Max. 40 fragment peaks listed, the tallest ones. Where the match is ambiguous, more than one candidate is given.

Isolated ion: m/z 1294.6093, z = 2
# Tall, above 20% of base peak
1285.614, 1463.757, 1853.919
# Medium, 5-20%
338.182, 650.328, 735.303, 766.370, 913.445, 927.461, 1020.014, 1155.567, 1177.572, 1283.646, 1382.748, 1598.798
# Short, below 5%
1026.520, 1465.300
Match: FSGEEGQPSASEVKEIFGEIEYR
Confidence: very strong
Mods: none; Theoretical neutral mass: 2587.2078 Da; Explained intensity: 82%; Bond coverage: 11 of 22; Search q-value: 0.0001; Organism: Pseudomonas putida; Order not shown by the fragments: F1-S2, G3-E5, G6-Q7, P8-A10, S11-E12, G18-E21, Y22-R23
Peak assignments: 338.182 = y2; 735.303 = b7; 766.370 = y6; 913.445 = y7; 927.461 = y16++; 1020.014 = y18++; 1026.520 = y8; 1155.567 = y9; 1177.572 = y21++; 1283.646 = y10; 1285.614 = precursor-H2O++; 1382.748 = y11; 1598.798 = y13; 1853.919 = y16

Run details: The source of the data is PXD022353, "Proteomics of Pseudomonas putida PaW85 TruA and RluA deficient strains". The sample was taken from Pseudomonas putida KT2440. The study asks how loss of the tRNA pseudouridine synthases TruA or RluA changes the proteome of Pseudomonas putida, in relation to an elevated mutation frequency. Wild-type, truA deletion and rluA deletion strains were grown in three independent cultures each to mid-log phase and compared by label-free whole-cell proteomics. The sample: strain: PaW85 (KT2440 isogenic); material: whole cells; genotype: rluA deletion; medium: M9 glucose + casamino acids; time: mid-log phase. The proteins underwent trypsin digestion. Instrument used: LTQ Orbitrap XL.